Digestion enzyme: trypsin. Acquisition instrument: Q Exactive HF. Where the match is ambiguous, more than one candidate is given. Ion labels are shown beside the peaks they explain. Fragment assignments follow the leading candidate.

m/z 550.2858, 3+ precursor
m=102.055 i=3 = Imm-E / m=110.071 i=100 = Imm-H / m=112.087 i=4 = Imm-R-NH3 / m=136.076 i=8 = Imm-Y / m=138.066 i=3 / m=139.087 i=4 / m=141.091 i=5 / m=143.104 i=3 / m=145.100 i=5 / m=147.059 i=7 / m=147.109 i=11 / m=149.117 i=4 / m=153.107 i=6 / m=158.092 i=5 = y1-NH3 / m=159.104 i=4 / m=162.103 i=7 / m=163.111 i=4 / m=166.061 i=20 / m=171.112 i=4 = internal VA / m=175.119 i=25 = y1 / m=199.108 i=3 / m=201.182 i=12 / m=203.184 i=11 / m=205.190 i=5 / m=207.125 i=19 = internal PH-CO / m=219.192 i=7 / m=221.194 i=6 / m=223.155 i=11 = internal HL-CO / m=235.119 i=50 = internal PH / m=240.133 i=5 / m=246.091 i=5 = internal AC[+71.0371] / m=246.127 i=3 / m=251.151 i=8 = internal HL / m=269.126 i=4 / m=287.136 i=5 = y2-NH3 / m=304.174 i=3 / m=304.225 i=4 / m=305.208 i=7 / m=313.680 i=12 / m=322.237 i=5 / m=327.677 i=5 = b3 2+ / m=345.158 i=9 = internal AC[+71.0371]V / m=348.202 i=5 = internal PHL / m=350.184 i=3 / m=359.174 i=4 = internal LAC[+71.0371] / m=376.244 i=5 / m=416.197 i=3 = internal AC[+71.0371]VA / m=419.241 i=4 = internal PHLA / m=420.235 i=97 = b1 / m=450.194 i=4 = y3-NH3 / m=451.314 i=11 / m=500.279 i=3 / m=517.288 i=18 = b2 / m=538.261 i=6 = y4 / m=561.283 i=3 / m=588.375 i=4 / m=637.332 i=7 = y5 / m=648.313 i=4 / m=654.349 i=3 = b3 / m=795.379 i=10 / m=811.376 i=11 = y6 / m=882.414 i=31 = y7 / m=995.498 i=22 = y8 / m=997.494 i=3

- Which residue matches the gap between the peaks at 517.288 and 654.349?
  The gap comes to 137.061. The residue that fits is histidine (H), residue mass 137.059.

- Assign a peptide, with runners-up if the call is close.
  {"[+304.2054]-DPHLAC[+71.0371]VAYER": 0.90}

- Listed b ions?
  b1, b2 and b3.

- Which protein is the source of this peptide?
  Clathrin heavy chain (CLTC, A0A452G538), residues 913 to 923; the same sequence is also encoded elsewhere (other genes: 4).

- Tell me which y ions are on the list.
  y1, y4, y5, y6, y7 and y8.